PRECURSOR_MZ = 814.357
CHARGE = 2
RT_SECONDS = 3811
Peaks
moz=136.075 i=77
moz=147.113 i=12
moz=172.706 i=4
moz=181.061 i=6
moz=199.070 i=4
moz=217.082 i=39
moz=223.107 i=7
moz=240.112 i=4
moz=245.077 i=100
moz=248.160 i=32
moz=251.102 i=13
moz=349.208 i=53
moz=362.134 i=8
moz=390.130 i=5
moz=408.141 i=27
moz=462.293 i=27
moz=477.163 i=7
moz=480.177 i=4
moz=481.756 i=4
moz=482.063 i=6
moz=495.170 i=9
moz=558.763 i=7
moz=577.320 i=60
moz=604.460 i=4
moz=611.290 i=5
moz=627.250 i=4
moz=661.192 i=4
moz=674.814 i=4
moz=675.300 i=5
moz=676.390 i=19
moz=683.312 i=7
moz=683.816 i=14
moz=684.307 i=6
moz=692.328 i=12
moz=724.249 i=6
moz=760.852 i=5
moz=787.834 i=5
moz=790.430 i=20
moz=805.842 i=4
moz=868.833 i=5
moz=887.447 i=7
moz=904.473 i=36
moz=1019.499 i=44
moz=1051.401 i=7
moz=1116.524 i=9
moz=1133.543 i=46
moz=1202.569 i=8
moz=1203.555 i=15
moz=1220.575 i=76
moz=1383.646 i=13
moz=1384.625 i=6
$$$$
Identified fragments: y1 +K (147.113); y2 +T (248.160); y3 +T (349.208); y4 +L (462.293); y5 +D (577.320); y6 +V (676.390); y7 +N (790.430); y8 +N (904.473); y9 +D (1019.499); y10 +N (1133.543); y11 +S (1220.575); y12 +Y (1383.646); y12++ (692.328); b2 +DE (245.077); b3 +Y (408.141); b4 +S (495.170); b6 +ND (724.249); b9 +NNV (1051.401); y8-NH3 (887.447); y10-NH3 (1116.524); y10-NH3++ (558.763); y11-H2O (1202.569); y11-NH3 (1203.555); y12-H2O++ (683.312); y12-NH3++ (683.816); b3-H2O (390.130); b4-H2O (477.163); a2 (217.082); precursor-NH3++ (805.842); internal-YS-CO (223.107); internal-YS (251.102); immonium Y (136.075)
Likeliest peptide: DEYSNDNNVDLTTK, 0.99
Chemical formula: C66H102N18O30
Theoretical neutral mass: 1626.7009 Da
Share of listed intensity explained: 90%
Precursor neutral mass: 1626.699 Da

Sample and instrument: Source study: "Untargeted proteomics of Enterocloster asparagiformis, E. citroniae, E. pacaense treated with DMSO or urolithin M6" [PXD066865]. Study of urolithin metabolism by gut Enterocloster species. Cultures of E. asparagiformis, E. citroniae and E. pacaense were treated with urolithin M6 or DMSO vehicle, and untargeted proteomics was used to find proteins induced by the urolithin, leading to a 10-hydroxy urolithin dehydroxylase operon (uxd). Recorded for this sample: material: cell lysate; treatment: vehicle (DMSO); time: 4 h. The enzyme used for digestion was trypsin. Which instrument? Orbitrap Fusion.